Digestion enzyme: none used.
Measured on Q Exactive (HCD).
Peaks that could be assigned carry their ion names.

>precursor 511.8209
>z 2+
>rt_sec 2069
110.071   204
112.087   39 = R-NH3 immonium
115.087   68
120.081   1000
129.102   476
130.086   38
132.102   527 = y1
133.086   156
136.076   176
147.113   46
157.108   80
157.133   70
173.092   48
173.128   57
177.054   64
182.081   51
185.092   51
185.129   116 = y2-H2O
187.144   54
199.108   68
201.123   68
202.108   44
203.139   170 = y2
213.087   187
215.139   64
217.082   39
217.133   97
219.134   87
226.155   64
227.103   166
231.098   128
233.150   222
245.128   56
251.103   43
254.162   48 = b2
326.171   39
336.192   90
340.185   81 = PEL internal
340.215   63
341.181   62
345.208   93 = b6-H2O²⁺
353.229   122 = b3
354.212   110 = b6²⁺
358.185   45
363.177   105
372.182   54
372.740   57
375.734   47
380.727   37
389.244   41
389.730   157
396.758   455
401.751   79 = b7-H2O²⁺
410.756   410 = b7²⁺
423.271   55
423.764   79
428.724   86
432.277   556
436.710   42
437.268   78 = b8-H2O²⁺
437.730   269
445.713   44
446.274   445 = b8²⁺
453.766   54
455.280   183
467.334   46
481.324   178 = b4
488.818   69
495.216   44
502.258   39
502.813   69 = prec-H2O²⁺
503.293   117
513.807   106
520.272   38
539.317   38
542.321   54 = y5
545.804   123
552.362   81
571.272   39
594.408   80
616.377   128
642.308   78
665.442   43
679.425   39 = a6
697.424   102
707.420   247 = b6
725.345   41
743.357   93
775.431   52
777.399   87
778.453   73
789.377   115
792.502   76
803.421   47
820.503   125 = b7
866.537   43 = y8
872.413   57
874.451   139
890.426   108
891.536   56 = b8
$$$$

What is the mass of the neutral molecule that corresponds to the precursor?
(m/z − 1.00728) × 2 = 1021.627 Da.

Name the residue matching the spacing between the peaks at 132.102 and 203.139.
The match is alanine (A): gap 71.037, residue mass 71.037.

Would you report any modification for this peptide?
No reportable modification.

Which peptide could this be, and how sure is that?
RPVKPELAL, 0.99

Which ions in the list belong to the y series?
y1, y2, y5 and y8.